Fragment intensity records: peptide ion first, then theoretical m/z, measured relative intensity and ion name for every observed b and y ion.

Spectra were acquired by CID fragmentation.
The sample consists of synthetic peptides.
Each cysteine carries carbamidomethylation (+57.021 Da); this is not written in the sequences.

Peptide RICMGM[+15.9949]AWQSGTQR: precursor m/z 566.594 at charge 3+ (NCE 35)
175.119 7 y1
215.615 3 b3^2
274.643 3 y5^2
303.178 3 y2
338.672 5 y6^2
383.164 33 b6^2
404.225 7 y3
418.682 16 b7^2
430.223 3 b3
431.712 14 y7^2
461.247 38 y4
467.230 10 y8^2
511.722 74 b8^2
540.748 18 y9^2
548.279 100 y5
561.264 11 b4
575.751 22 b9^2
618.285 5 b5
619.267 45 b10^2
634.779 15 y11^2
647.778 15 b11^2
676.337 26 y6
698.302 7 b12^2
762.331 12 b13^2
765.320 25 b6
771.337 4 y13^2
836.358 36 b7
862.417 12 y7
933.454 7 y8
1022.437 4 b8

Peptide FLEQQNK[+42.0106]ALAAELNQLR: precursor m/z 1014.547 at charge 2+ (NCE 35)
288.203 1 y2
390.202 2 b3
416.262 6 y3
501.256 2 b8^2
518.261 3 b4
530.305 28 y4
549.817 2 y10^2
557.798 2 b9^2
593.317 1 b10^2
628.835 3 b11^2
643.389 36 y5
646.320 6 b5
691.891 2 y12^2
693.357 2 b12^2
749.899 2 b13^2
755.920 10 y13^2
760.362 6 b6
772.431 62 y6
806.920 2 b14^2
819.950 13 y14^2
843.468 80 y7
870.949 3 b15^2
884.471 16 y15^2
914.505 100 y8
927.491 3 b16^2
930.468 15 b7
941.013 16 y16^2
1001.505 16 b8
1027.589 52 y9
1098.627 58 y10
1114.589 30 b9
1185.626 34 b10
1256.663 27 b11
1268.732 18 y11
1382.775 22 y12
1385.706 25 b12
1498.790 11 b13
1510.834 10 y13
1612.833 3 b14
1638.892 2 y14
1740.891 4 b15
1767.935 1 y15
1853.976 5 b16

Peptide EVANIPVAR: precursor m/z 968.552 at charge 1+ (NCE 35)
414.198 8 b4
442.277 24 y4
527.282 10 b5
555.361 16 y5
624.335 2 b6
669.404 6 y6
723.404 11 b7
740.441 11 y7
794.441 7 b8
839.510 100 y8

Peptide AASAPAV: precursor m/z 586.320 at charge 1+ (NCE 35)
286.176 100 y3
301.151 3 b4
357.213 6 y4
398.203 11 b5
444.245 7 y5
469.241 35 b6

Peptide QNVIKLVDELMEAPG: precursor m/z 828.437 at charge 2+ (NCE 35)
243.109 3 b2
244.129 3 y3
342.177 6 b3
373.172 3 y4
455.261 10 b4
455.771 6 b8^2
504.212 10 y5
576.835 7 b10^2
583.356 1 b5
601.310 3 y11^2
617.296 8 y6
642.355 14 b11^2
657.852 6 y12^2
696.440 10 b6
706.876 54 b12^2
707.387 8 y13^2
742.395 89 b13^2
746.339 8 y7
764.408 10 y14^2
790.921 51 b14^2
795.509 39 b7
861.366 6 y8
910.536 7 b8
960.434 3 y9
1039.578 8 b9
1152.662 18 b10
1201.613 7 y11
1283.703 11 b11
1412.745 21 b12
1413.766 13 y13
1483.782 100 b13

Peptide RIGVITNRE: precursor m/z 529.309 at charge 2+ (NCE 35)
270.192 18 b2
304.162 12 y2
327.214 18 b3
418.204 12 y3
426.282 65 b4
451.259 12 y8^2
455.783 100 b8^2
519.252 18 y4
539.366 76 b5
632.336 29 y5
640.414 47 b6
731.405 12 y6
754.457 53 b7
788.426 71 y7
901.510 71 y8

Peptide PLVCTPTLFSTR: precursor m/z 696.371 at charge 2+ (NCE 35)
211.144 15 b2
276.167 2 y2
310.213 20 b3
363.199 10 y3
411.229 2 y7^2
461.753 1 y8^2
470.243 12 b4
510.267 12 y4
541.769 3 y9^2
571.291 15 b5
591.303 10 y10^2
623.351 5 y5
647.845 6 y11^2
668.344 10 b6
724.399 3 y6
769.391 1 b7
821.452 100 y7
882.475 3 b8
922.499 48 y8
1029.544 4 b9
1082.530 77 y9
1116.576 1 b10
1181.598 47 y10
1294.682 2 y11

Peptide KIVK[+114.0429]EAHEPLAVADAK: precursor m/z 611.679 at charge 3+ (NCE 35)
218.150 19 y2
242.186 2 b2
333.177 3 y3
341.255 2 b3
392.732 13 y8^2
404.214 5 y4
460.769 25 b7^2
503.282 11 y5
525.291 100 b8^2
561.301 19 y11^2
573.817 9 b9^2
574.320 17 y6
583.393 5 b4
630.359 5 b10^2
665.878 7 b11^2
687.404 5 y7
712.435 11 b5
715.412 18 b12^2
746.891 11 y13^2
750.930 9 b13^2
783.472 6 b6
784.456 72 y8
796.426 37 y14^2
808.444 76 b14^2
843.962 11 b15^2
852.968 55 y15^2
913.499 12 y9
920.531 4 b7
1049.574 10 b8
1050.558 5 y10

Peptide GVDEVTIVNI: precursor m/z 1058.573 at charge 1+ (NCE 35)
401.167 3 b4
500.235 4 b5
559.345 8 y5
601.283 16 b6
714.367 70 b7
813.435 100 b8
902.483 2 y8
927.478 67 b9
1001.551 1 y9